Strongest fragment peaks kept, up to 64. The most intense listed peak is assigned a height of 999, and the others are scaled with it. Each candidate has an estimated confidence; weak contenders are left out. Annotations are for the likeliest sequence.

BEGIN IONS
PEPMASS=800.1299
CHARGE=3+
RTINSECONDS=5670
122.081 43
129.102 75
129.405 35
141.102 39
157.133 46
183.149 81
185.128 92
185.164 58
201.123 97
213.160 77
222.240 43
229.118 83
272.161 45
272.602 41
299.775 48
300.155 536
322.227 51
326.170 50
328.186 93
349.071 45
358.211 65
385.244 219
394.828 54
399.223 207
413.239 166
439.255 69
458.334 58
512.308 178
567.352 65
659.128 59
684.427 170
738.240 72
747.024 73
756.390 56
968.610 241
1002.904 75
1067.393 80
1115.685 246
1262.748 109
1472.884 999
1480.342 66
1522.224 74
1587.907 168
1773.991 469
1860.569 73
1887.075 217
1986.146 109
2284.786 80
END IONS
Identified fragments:
- 458.33: y4
- 684.43: y6
- 968.61: y9
- 1115.69: y10
- 1262.75: y11
- 1472.88: y13
- 1587.91: y14
- 1773.99: y15
- 1887.08: y16
- 1986.15: y17
- 185.13: b2
- 300.16: b3
- 413.24: b4
- 512.31: b5
- 129.10: y1-H2O
- 157.13: a2
- 272.16: a3
- 385.24: a4
- 185.16: int IV-CO
- 201.12: int DI-CO
- 213.16: int IV
- 229.12: int DI
- 326.17: int DPI
- 328.19: int DIV
- 358.21: int PIF
- 399.22: int ADIV
- 439.26: int PELV
Best match: LADIVLWDPIFFGVKPELVVK
Probability correct: 0.99
Alternatives: none
Formula: C119H184N24O28; Calculated monoisotopic mass: 2397.3712 Da; Matched intensity: 80%; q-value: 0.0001; Protein's organism: Staphylococcus aureus; Precursor neutral mass: 2397.368 Da

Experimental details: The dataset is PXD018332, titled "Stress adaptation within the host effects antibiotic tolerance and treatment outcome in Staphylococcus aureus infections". Species sampled: Staphylococcus aureus. The proteins had been digested by trypsin. Mass spectrometer: Q Exactive.